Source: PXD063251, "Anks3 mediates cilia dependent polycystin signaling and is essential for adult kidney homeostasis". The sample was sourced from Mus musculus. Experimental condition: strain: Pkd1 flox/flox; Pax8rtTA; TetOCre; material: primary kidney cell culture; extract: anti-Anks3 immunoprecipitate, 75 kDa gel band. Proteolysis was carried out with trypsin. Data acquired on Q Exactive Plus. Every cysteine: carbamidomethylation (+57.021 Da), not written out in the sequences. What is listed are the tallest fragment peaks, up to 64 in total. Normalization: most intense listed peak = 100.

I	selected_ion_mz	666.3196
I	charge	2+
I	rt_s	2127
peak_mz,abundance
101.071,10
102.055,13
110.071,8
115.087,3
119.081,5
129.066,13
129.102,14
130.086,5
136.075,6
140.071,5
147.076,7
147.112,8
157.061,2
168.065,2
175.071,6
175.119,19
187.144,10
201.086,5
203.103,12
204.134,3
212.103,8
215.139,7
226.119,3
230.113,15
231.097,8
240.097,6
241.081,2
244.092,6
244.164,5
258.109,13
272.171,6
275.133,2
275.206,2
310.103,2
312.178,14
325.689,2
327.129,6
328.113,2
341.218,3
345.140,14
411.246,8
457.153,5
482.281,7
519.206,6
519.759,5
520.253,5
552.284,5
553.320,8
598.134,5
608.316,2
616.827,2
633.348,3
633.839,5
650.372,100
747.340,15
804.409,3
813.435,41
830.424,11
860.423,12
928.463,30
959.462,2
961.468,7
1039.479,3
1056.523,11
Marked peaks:
- y(1) +R, 175.119
- y(2) +H, 312.178
- y(3) +V, 411.246
- y(4) +A, 482.281
- y(5) +A, 553.320
- y(6) +P, 650.372
- y(6)++, 325.689
- y(7) +Y, 813.435
- y(8) +D, 928.463
- y(9) +Q, 1056.523
- b(2) +SS, 175.071
- b(5) +TQD, 519.206
- y(6)-NH3, 633.348
- y(9)-H2O++, 519.759
- y(9)-NH3++, 520.253
- b(2)-H2O, 157.061
- b(3)-H2O, 258.109
- a(2), 147.076
- TQ-H2O internal, 212.103
- TQ internal, 230.113
- QD internal, 244.092
- TQD-H2O internal, 327.129
- TQD internal, 345.140
- imm Q, 101.071
- imm H, 110.071
- imm Y, 136.075
Likeliest peptide: SSTQDYPAAVHR
Certainty: 0.99
Mods: none
Share of listed intensity explained: 62%
Cleavages seen: 10 of 11
Residues whose order the peaks leave open: none